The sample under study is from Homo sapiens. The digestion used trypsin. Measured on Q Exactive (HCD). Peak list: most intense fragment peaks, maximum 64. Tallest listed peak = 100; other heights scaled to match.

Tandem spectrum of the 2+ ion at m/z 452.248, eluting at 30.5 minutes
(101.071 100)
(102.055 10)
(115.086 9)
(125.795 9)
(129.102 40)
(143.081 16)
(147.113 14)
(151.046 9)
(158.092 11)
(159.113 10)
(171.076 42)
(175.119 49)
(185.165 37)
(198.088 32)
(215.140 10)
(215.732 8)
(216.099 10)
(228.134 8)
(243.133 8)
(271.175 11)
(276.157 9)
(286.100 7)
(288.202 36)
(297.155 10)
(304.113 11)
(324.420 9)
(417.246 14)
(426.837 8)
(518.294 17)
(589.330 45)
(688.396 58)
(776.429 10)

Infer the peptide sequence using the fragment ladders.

Precursor (2+) at m/z 452.248: neutral mass 902.481 Da.

Take water plus a proton (19.018) as the start and read the y series from the C-terminus:
y1 175.119: +156.101 = R
y2 288.202: +113.083 = L/I
y3 417.246: +129.044 = E
y4 518.294: +101.048 = T
y5 589.330: +71.036 = A
y6 688.396: +99.066 = V
MH+ - last y ion: 215.09 = maybe N + T, or Q + S; order not shown

The steps fix (215.09 Da)VATELR, where a mass stands for residues that they leave open. L is written for L/I.

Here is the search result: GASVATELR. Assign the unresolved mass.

Gap 215.09 -> GAS (215.091)
Total: 902.482 Da calculated, 902.481 Da from the precursor.

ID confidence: 99%
Labelled peaks: 175.12 y1 +R | 288.20 y2 +L | 417.25 y3 +E | 518.29 y4 +T | 589.33 y5 +A | 688.40 y6 +V | 216.10 b3 +GAS | 158.09 y1-NH3 | 271.18 y2-NH3 | 198.09 b3-H2O | 297.16 b4-H2O | 101.07 a2 | 215.14 EL-CO internal | 243.13 EL internal | 102.06 immonium E